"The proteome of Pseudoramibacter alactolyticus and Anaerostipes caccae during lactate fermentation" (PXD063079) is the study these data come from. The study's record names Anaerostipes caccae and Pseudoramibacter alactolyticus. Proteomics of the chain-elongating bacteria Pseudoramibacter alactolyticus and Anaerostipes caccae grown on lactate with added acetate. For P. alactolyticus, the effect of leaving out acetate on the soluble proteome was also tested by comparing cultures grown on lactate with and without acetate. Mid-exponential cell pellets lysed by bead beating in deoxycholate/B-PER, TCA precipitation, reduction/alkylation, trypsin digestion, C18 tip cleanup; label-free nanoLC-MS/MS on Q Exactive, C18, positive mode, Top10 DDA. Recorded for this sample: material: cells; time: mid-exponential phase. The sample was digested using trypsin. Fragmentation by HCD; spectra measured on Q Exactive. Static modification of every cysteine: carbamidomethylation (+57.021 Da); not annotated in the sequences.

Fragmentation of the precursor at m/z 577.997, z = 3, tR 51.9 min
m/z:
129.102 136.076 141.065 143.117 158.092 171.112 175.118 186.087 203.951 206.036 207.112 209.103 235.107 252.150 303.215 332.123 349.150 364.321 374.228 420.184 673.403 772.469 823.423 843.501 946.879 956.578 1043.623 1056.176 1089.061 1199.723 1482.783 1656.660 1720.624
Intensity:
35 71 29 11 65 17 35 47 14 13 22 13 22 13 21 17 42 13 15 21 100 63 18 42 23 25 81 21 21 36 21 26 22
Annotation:
| m/z | ion |
|---|---|
| 175.12 | y1 |
| 303.22 | y2 |
| 252.15 | y4^2+ |
| 673.40 | y6 |
| 772.47 | y7 |
| 843.50 | y8 |
| 956.58 | y9 |
| 1043.62 | y10 |
| 1199.72 | y12 |
| 186.09 | b2 |
| 349.15 | b3 |
| 420.18 | b4 |
| 332.12 | b3-17 |
| 158.09 | a2 |
| 143.12 | int. LG-28 |
| 171.11 | int. LG |
| 207.11 | int. AY-28 |
| 235.11 | int. AY |
| 136.08 | immonium Y |
Ranked matches:
#1 NAYALGVSLAVGLAEKR 0.99
Molecular formula: C77H130N22O23 | Theoretical neutral mass: 1730.9679 Da | Protein: Glycerol-3-phosphate dehydrogenase (HMP0721_1682, E6MHX7) | Taxon: Pseudoramibacter alactolyticus | Neutral mass: 1730.969 Da